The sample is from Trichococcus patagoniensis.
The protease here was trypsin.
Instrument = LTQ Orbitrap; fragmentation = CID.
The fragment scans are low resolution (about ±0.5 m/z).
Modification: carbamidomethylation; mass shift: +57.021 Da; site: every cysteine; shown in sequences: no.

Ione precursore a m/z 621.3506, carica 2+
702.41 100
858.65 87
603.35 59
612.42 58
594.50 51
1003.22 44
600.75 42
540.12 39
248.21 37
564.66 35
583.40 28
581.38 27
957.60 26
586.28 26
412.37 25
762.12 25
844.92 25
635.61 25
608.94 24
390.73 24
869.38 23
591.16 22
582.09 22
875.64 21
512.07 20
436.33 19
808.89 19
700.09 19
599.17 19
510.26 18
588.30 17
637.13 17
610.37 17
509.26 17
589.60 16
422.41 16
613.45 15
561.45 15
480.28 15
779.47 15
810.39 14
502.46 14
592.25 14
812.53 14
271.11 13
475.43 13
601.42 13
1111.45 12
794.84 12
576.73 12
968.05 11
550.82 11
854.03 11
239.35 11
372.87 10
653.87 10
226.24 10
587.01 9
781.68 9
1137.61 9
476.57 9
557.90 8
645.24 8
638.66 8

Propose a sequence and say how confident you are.
IGGGVGVNLSNVR, probability 98%

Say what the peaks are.
475.43 -> y4+, 588.30 -> y5+, 702.41 -> y6+, 858.65 -> y8+, 957.60 -> y9+, 564.66 -> y12++, 540.12 -> b7+, 612.42 -> precursor-H2O++

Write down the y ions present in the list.
y4, y5, y6, y8, y9 and y12.

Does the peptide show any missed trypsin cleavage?
No, none.